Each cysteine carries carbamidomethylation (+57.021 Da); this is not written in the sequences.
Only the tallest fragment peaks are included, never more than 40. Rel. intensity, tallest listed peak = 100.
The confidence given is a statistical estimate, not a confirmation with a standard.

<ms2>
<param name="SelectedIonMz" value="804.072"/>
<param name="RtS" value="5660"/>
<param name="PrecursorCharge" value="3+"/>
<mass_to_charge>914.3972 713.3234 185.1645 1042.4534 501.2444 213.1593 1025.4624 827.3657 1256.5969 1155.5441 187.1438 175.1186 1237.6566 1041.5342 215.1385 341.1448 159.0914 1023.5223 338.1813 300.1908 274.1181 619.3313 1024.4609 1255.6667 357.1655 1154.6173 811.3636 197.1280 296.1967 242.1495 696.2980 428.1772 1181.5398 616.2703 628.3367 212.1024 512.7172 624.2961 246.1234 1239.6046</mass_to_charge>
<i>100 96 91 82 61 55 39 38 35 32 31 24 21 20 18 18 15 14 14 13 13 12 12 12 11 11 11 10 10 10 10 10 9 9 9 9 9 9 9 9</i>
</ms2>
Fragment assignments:
y1 175.1186
y2 338.1813
y3 501.2444
y4 616.2703
y5 713.3234
y5 2+ 357.1655
y6 827.3657
y7 914.3972
y8 1042.4534
y9 1155.5441
y10 1256.5969
b2 213.1593
b3 300.1908
b9 1041.5342
b10 1154.6173
b11 1255.6667
b11 2+ 628.3367
y5-NH3 696.2980
b9-H2O 1023.5223
b11-H2O 1237.6566
b11-H2O 2+ 619.3313
a2 185.1645
int IT-CO 187.1438
int IT-H2O 197.1280
int PN 212.1024
int IT 215.1385
int IQ 242.1495
int SW-CO 246.1234
int SW 274.1181
int PNE 341.1448
int PNES 428.1772
imm. W 159.0914
Shortlist: {"LVSWKPNESITIQSNPDYYR": "99%"}
Modified residues: none | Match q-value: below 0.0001 | Measured neutral mass: 2409.194 Da

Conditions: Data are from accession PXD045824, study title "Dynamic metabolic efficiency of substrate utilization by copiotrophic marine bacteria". Organisms in this study: Alteromonas macleodii and Ruegeria pomeroyi DSS-3. Experimental condition: strain: DSS-3; material: cells; medium: acetate. The protein sample was treated with trypsin for digestion. The instrument was Orbitrap Fusion.